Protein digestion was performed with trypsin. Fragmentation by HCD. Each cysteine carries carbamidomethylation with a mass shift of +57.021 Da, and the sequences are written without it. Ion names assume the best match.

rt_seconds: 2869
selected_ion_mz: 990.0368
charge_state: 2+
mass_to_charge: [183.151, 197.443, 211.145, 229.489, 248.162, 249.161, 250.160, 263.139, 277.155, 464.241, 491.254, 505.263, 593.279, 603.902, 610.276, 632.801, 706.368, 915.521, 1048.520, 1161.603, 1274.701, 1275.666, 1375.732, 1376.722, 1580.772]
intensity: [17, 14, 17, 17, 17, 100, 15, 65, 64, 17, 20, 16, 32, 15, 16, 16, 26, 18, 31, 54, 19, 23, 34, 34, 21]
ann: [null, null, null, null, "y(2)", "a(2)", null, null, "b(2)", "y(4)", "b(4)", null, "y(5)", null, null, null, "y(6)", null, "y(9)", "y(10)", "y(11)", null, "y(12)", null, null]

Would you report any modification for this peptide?
The answer is no.

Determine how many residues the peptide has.
Peptide length = 17 residues.

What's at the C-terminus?
Lysine, K.

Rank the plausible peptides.
  YIVDLTLLDNIIESETK: 0.99

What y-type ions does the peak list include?
y2, y4, y5, y6, y9, y10, y11 and y12.

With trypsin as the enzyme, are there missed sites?
No.

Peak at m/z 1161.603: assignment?
m/z: 1161.603 | Ion: y(10) | Description: the last 10 residues (LDNIIESETK), charge 1+

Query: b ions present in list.
b2 and b4.